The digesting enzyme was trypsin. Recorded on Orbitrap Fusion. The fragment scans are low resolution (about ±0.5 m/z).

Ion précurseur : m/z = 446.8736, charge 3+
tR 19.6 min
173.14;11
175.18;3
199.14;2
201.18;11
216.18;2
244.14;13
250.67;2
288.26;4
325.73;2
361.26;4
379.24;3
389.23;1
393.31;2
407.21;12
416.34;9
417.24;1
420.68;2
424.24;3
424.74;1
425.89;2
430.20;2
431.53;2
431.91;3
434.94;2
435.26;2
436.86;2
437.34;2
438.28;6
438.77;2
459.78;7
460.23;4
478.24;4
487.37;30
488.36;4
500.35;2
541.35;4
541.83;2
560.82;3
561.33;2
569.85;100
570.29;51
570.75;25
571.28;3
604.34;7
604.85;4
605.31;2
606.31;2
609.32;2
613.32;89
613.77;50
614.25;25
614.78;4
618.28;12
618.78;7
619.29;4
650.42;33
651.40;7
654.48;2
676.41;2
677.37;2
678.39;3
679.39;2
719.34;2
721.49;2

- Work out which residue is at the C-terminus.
  Arginine, symbol R.

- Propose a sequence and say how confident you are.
  ISGYATDHGFDR
Chance of being right: 0.99

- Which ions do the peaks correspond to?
  m/z 569.85: y10²⁺
m/z 613.32: y11²⁺
m/z 173.14: a2
m/z 201.18: b2
m/z 459.78: y8²⁺
m/z 541.35: y9²⁺
m/z 424.24: y7²⁺
m/z 175.18: y1

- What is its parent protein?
  Pyruvate kinase (Blon_1745, B7GSZ0, Bifidobacterium longum), residues 333 to 344.